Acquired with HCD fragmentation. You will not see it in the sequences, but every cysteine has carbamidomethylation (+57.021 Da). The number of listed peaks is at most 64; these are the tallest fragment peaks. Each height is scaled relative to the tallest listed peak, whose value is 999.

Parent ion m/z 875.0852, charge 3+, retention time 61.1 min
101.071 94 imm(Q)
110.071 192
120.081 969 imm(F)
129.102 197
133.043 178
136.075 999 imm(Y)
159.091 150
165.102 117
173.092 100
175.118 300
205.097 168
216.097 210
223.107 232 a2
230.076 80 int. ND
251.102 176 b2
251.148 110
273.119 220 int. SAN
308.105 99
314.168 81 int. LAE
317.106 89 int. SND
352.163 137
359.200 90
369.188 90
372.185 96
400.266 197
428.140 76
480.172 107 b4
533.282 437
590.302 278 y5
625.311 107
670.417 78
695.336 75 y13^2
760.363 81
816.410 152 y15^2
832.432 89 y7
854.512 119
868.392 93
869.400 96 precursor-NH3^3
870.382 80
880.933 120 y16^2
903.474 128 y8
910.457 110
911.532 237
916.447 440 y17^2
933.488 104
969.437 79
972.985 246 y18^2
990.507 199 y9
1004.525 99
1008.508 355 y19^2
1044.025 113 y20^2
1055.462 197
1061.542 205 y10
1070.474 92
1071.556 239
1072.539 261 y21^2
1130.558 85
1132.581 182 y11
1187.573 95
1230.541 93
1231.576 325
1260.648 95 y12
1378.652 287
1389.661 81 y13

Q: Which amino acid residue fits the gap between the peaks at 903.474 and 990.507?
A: Observed 87.033, residue mass 87.032, matched to serine (S).

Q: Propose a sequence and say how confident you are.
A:
1. YSNDGAALAELEEQAASANKPNFRG, very high